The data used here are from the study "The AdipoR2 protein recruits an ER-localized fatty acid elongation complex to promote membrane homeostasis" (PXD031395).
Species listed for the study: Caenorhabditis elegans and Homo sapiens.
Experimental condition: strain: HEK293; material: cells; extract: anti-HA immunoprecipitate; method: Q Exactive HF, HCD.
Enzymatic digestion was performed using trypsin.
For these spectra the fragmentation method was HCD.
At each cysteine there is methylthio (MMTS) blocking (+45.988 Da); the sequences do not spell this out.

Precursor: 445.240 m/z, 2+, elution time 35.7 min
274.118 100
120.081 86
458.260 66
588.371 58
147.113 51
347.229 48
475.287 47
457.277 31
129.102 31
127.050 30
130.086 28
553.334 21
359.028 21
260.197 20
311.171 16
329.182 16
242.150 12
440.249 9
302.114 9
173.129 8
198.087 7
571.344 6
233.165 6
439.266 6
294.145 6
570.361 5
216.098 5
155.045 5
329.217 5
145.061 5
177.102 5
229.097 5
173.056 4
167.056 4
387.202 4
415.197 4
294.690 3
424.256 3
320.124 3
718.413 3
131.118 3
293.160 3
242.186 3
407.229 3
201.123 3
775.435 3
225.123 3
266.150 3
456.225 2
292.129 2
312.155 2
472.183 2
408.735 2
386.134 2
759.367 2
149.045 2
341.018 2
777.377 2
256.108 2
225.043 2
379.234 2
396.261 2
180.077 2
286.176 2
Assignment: DWLSQLK, uncertain; else DWLQSLK, outside chance
These differ by one swap of neighbours.
Ions assigned for the leading candidate:
274.118 100 (a2+)
120.081 86 (n/a)
458.260 66 (y4-NH3+)
588.371 58 (y5+)
147.113 51 (y1+)
347.229 48 (n/a)
475.287 47 (y4+)
457.277 31 (y4-H2O+)
129.102 31 (y1-H2O+)
127.050 30 (n/a)
130.086 28 (y1-NH3+)
553.334 21 (n/a)
359.028 21 (n/a)
260.197 20 (y2+)
311.171 16 (internal LSQ-H2O)
329.182 16 (internal LSQ)
242.150 12 (internal QL)
440.249 9 (n/a)
302.114 9 (b2+)
173.129 8 (internal LS-CO)
198.087 7 (internal SQ-H2O)
571.344 6 (y5-NH3+)
233.165 6 (n/a)
439.266 6 (n/a)
294.145 6 (n/a)
570.361 5 (y5-H2O+)
216.098 5 (internal SQ)
155.045 5 (n/a)
329.217 5 (n/a)
145.061 5 (n/a)
177.102 5 (n/a)
229.097 5 (n/a)
173.056 4 (n/a)
167.056 4 (n/a)
387.202 4 (a3+)
415.197 4 (b3+)
294.690 3 (y5++)
424.256 3 (n/a)
320.124 3 (n/a)
718.413 3 (n/a)
131.118 3 (n/a)
293.160 3 (n/a)
242.186 3 (y2-H2O+)
407.229 3 (n/a)
201.123 3 (internal LS)
775.435 3 (n/a)
225.123 3 (n/a)
266.150 3 (n/a)
456.225 2 (n/a)
292.129 2 (n/a)
312.155 2 (n/a)
472.183 2 (n/a)
408.735 2 (n/a)
386.134 2 (n/a)
759.367 2 (n/a)
149.045 2 (n/a)
341.018 2 (n/a)
777.377 2 (n/a)
256.108 2 (n/a)
225.043 2 (n/a)
379.234 2 (n/a)
396.261 2 (n/a)
180.077 2 (n/a)
286.176 2 (y5-NH3++)